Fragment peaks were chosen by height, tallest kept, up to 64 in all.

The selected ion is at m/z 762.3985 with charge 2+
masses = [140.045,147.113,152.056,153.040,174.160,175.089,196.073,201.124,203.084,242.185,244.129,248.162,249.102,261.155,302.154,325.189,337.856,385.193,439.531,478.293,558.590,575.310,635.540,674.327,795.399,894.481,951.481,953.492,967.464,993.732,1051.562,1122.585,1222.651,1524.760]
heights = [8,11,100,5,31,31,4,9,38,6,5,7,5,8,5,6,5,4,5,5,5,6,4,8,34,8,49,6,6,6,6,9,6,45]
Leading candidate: AMVTAVGVGYSNLNK
Conf.: secure, 99%
Alternatives: none
Elemental formula: C66H110N18O21S
Calculated monoisotopic mass: 1522.7814 Da
Matched intensity: 43%
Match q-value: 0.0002
Protein match: Probable RNA 3'-terminal phosphate cyclase-like protein (ZK1127.5, Q23400)
Residues whose order the peaks leave open: A1-M2, T4-V6, G9-Y10, S11-L13
Ions assigned: {"147.11": "y1", "175.09": "a2", "201.12": "internal-VT", "203.08": "b2", "244.13": "y2-NH3", "261.16": "y2", "302.15": "b3", "385.19": "b4-H2O", "575.31": "y5", "795.40": "y7", "894.48": "y8", "951.48": "y9", "1222.65": "y12"}

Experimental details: Organism of origin: Caenorhabditis elegans. Experimental condition: material: whole worm lysate, RNA bait pulldown; time: gravid adult; medium: NGM plates with E. coli HB101. Enzyme: trypsin. Note that the instrument was Q Exactive. Where isotope peaks gave a fragment's charge, it was converted to its singly charged m/z.